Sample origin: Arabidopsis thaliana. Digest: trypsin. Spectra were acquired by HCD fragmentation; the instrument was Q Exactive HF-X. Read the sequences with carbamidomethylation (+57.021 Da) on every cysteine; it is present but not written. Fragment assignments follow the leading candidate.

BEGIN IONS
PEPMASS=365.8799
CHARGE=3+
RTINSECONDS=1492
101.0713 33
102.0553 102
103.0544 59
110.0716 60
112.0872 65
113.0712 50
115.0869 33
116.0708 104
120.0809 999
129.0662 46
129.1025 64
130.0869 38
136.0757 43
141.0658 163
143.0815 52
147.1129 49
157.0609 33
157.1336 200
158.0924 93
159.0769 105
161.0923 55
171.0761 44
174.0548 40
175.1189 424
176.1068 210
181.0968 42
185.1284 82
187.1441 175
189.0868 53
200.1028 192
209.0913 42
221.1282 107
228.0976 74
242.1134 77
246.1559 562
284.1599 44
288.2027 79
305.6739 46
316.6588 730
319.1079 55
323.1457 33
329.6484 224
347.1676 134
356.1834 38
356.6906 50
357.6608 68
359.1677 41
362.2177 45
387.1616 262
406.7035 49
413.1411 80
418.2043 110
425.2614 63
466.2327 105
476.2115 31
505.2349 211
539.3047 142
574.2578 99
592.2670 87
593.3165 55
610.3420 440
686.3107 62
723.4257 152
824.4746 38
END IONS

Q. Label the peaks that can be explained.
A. {"y1 +R": 175.1189, "y2 +I": 288.2027, "y3 +H": 425.2614, "y4 +N": 539.3047, "y5 +A": 610.3420, "y5²⁺": 305.6739, "y6 +I": 723.4257, "y6²⁺": 362.2177, "y7 +T": 824.4746, "b2 +LA": 185.1284, "y1-NH3": 158.0924, "y5-NH3": 593.3165, "a2": 157.1336, "ANH internal": 323.1457, "imm. H": 110.0716, "imm. R-NH3": 112.0872}

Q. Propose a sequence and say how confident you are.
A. {"LASTIANHIR": "firm, 99%"}

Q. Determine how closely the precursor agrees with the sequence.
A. Error -1.6 ppm vs. calculated m/z 365.8805.

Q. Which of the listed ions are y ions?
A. y1, y2, y3, y4, y5, y6 and y7.

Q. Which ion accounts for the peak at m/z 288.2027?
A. mz=288.2027; ion=y2; description=the last 2 residues (IR), charge 1+